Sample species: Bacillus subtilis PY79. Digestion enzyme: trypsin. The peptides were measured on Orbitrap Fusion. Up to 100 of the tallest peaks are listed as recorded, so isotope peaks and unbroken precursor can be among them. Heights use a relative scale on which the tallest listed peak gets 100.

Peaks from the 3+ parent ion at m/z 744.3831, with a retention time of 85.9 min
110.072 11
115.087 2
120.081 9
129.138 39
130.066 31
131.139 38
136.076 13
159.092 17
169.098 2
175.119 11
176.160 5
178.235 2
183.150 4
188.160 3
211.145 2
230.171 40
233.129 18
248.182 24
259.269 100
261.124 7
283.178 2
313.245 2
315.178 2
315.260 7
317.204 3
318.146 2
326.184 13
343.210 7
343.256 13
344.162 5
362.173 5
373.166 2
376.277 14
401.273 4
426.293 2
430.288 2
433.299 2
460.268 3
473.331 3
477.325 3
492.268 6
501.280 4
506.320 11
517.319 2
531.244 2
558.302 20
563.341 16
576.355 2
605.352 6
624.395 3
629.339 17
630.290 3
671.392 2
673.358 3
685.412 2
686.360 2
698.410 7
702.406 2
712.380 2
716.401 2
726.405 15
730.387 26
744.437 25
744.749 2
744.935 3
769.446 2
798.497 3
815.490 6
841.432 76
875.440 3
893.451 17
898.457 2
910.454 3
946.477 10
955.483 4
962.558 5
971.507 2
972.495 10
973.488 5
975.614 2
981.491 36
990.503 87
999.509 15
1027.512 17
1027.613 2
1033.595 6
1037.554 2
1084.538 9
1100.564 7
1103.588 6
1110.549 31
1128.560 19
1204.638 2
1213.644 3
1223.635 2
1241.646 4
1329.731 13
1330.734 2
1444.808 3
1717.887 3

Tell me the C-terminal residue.
That is arginine (R).

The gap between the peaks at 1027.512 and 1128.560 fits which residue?
The gap comes to 101.048. The residue that fits is threonine (T), residue mass 101.048.

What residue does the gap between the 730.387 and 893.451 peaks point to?
The residue matching the gap of 163.064 is tyrosine (Y), residue mass 163.063.

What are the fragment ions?
y1	175.119
y3	343.210
y5	501.280
y6	558.302
y7	629.339
y8	730.387
y9	893.451
y10	990.503
y11	1103.588
y12	1204.638
b1	343.256
b2	506.320
b3	563.341
b4	726.405
b5	841.432
b6	1027.512
b7	1128.560
b8	1241.646
y3-17	326.184
y8-18	712.380
y9-18	875.440
y10-18	972.495
b7-18	1110.549
b8-18	1223.635
a1	315.260
a4	698.410
a7	1100.564
a8	1213.644
int(PA)	169.098
int(LP-28)	183.150
int(LP)	211.145
int(PY-28)	233.129
int(PY)	261.124
int(PYT-18)	344.162
int(PYT)	362.173
Y immonium	136.076
W immonium	159.092
tag ion	230.171
reporter ion	129.138
reporter ion	131.139

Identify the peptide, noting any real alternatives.
(tmt)-LYGYDWTLPYTAGGTPAR (high, 99%)

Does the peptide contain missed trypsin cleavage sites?
None.

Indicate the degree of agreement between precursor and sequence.
+0.6 ppm, based on a calculated m/z of 744.3827.

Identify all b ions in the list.
b1, b2, b3, b4, b5, b6, b7 and b8.